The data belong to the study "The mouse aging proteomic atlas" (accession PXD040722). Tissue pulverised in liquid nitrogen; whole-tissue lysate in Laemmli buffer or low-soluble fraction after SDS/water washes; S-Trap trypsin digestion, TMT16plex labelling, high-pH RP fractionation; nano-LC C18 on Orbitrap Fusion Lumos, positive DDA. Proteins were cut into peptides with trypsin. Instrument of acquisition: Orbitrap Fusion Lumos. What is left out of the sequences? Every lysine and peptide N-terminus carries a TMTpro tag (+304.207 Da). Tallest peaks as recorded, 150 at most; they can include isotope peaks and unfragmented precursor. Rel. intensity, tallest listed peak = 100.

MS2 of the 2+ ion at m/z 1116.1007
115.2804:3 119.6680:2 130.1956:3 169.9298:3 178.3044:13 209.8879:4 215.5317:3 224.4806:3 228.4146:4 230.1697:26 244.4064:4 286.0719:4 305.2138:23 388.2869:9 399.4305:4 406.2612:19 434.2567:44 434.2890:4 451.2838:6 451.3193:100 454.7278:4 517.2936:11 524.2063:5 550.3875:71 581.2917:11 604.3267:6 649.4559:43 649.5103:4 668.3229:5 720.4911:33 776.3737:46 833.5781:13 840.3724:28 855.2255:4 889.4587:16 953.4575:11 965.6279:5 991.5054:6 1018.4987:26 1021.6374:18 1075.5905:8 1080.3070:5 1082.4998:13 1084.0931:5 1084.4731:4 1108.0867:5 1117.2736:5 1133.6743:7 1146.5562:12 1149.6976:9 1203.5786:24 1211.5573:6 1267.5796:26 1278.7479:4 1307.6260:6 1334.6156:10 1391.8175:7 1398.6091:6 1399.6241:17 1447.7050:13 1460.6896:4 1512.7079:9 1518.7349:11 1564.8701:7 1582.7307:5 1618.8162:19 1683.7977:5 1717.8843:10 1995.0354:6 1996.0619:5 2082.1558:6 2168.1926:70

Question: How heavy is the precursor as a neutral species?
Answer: The value is 2230.187 Da, the product of (m/z − 1.00728) and 2.

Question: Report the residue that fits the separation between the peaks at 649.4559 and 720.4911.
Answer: A gap of 71.0352 fits alanine (A), residue mass 71.0371.

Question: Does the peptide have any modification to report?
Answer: Yes, as follows: oxidation on M2.

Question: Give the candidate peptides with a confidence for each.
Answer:
1. EM(+15.99)SGDLEQGMLAVVK	99%

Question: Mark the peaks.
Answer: 305.2138 [cleaved tag], 406.2612 [a1], 434.2567 [b1], 434.2890 [y1-NH3], 451.3193 [y1], 517.2936 [b2-CH4SO], 550.3875 [y2], 581.2917 [b2], 604.3267 [b3-CH4SO], 649.4559 [y3], 668.3229 [b3], 720.4911 [y4], 776.3737 [b5-CH4SO], 833.5781 [y5], 840.3724 [b5], 889.4587 [b6-CH4SO], 953.4575 [b6], 1018.4987 [b7-CH4SO], 1021.6374 [y7], 1082.4998 [b7], 1084.0931 [prec-CH4SO^2], 1146.5562 [b8-CH4SO], 1149.6976 [y8], 1203.5786 [b9-CH4SO], 1267.5796 [b9], 1278.7479 [y9], 1334.6156 [b10-CH4SO], 1391.8175 [y10], 1398.6091 [b10], 1447.7050 [b11-CH4SO], 1518.7349 [b12-CH4SO], 1582.7307 [b12]

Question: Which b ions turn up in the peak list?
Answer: b1, b2, b3, b5, b6, b7, b9, b10 and b12.